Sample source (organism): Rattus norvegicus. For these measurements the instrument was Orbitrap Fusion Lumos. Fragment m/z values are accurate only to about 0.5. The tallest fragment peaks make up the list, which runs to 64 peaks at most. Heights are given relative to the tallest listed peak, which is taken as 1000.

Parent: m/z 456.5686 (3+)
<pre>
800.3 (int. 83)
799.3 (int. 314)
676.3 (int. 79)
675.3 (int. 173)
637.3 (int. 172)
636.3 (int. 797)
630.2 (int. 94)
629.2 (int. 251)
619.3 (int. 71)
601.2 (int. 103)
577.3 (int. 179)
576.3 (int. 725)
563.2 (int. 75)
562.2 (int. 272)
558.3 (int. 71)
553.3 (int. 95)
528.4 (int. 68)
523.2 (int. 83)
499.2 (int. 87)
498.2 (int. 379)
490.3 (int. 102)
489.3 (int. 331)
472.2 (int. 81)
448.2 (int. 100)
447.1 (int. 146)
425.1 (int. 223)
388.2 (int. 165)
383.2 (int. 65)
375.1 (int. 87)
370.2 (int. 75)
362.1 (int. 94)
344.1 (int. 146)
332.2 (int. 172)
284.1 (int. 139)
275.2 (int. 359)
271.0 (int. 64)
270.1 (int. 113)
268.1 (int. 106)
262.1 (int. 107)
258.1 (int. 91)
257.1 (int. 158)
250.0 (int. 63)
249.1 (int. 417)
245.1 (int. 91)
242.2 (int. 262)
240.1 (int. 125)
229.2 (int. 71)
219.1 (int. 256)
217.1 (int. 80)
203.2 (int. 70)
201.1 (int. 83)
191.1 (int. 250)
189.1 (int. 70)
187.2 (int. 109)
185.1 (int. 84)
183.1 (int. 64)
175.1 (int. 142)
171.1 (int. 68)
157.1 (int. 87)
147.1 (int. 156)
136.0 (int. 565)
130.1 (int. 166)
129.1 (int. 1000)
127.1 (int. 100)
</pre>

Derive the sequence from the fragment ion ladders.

At charge 3+, a precursor m/z of 456.5686 gives a neutral mass of 1366.684 Da.

y series, C-terminal end first, starting from the mass of water plus a proton (19.018):
y1 147.1: +128.1 = K/Q
y2 275.2: +128.1 = K/Q
y3 388.2: +113.0 = L/I
y4 489.3: +101.1 = T
y5 576.3: +87.0 = S
y6 675.3: +99.0 = V
Remainder from the last y ion to MH+: 692.4 = a gap, not read here

b-ion ladder, read starting at the N-terminus, from a single proton (1.007):
b? 332.2: +331.2 = a gap, not read here
b? 447.1: +114.9 = D
b? 562.2: +115.1 = D

Across the two ladders, b 562.2 to the complement of y 675.3: 131.2 = M

So far the sequence reads [331.2]DDMVSTL(K/Q)(K/Q), with masses in place of the unread parts. Mass does not tell L from I, so L stands for either.

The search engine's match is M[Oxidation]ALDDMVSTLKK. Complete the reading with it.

- M[Oxidation]AL: calculated 331.157, observed 331.2
Whole peptide: calculated 1366.684 Da, measured 1366.684.

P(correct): 98%
What each peak is:
129.1: y1-H2O
576.3: y5
275.2: y2
489.3: y4
562.2: b5
191.1: a2
577.3: y5 isotope
675.3: y6
332.2: b3
388.2: y3
257.1: y2-H2O
147.1: y1
447.1: b4
490.3: y4 isotope
245.1: y4++
472.2: y4-NH3
676.3: y6 isotope
563.2: b5 isotope
370.2: y3-H2O
558.3: y5-H2O